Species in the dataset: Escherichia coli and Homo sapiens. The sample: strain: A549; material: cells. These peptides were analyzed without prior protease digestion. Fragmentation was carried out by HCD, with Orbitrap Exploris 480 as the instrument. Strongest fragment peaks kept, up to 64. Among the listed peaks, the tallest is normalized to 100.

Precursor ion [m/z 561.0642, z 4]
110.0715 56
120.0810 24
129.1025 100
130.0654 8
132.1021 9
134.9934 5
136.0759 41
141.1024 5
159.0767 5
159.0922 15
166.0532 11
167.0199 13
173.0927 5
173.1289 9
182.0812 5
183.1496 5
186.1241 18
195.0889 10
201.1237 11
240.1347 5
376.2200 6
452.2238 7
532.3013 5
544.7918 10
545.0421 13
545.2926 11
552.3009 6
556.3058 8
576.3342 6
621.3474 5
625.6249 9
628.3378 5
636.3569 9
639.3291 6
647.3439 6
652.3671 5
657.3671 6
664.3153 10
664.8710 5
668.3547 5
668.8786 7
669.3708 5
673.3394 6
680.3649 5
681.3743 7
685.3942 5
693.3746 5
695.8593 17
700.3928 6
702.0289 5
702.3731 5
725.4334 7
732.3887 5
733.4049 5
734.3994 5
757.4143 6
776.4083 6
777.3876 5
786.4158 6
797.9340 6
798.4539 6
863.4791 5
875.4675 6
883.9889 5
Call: DGVKSWLKPRLGQEATVGKAT - very likely
Monoisotopic mass: 2240.2277 Da
Source protein: ATP-citrate synthase (ACLY, P53396)
Explained peaks: 159.09 imm. W, 786.42 b7, 657.37 y18^3+, 576.33 y6, 376.22 y4, 875.47 b16-17^2+, 776.41 y8, 673.34 b6, 797.93 b14^2+, 532.30 b14^3+, 883.99 b16^2+, 733.40 b13^2+, 173.09 y2-18